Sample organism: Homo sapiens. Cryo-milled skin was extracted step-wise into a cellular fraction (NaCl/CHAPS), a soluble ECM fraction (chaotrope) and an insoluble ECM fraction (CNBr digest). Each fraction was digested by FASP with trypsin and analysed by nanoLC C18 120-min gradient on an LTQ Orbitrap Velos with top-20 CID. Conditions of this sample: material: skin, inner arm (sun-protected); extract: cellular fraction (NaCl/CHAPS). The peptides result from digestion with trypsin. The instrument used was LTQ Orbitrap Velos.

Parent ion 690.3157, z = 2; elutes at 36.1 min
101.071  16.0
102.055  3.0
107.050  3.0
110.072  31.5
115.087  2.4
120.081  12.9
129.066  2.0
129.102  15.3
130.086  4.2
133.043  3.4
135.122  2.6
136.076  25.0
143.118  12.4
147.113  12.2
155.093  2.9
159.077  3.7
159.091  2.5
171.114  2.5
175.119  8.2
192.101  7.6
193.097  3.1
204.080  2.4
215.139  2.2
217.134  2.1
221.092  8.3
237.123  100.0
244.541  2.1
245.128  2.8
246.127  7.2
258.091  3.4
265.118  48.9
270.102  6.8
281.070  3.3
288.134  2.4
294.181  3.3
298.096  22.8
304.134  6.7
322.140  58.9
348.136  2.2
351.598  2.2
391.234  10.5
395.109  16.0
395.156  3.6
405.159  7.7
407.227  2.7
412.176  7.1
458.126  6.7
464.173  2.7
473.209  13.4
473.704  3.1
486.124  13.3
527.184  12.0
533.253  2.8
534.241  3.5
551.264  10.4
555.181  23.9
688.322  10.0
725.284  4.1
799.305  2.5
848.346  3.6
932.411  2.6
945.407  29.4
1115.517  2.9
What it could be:
- TYGLPC(cam)HC(cam)PFK | confident, 99%
Formula: C62H90N16O16S2 | Monoisotopic mass: 1378.6162 Da | Precursor error: +0.5 ppm | Share of listed intensity explained: 77% | Cleavages seen: 9 of 10 | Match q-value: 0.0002 | Protein match: Ganglioside GM2 activator (GM2A, P17900) | Location: 131-141 | Protein's organism: Homo sapiens | Neutral mass: 1378.617 Da
Assigned peaks: 147.113 [y(1) +K], 294.181 [y(2) +F], 391.234 [y(3) +P], 551.264 [y(4) +C(cam)], 688.322 [y(5) +H], 848.346 [y(6) +C(cam)], 945.407 [y(7) +P], 473.209 [y(7)²⁺], 1115.517 [y(9) +GL], 265.118 [b(2) +TY], 322.140 [b(3) +G], 129.102 [y(1)-H2O], 130.086 [y(1)-NH3], 533.253 [y(4)-H2O], 534.241 [y(4)-NH3], 237.123 [a(2)], 143.118 [int GL-CO], 171.114 [int GL], 193.097 [int YG-CO], 217.134 [int PF-CO], 221.092 [int YG], 245.128 [int PF], 258.091 [int PC(cam)], 270.102 [int C(cam)H-CO], 298.096 [int C(cam)H], 405.159 [int C(cam)PF], 458.126 [int C(cam)HC(cam)], 555.181 [int PC(cam)HC(cam)], 799.305 [int PC(cam)HC(cam)PF], 110.072 [imm. H], 120.081 [imm. F], 133.043 [imm. C(cam)], 136.076 [imm. Y]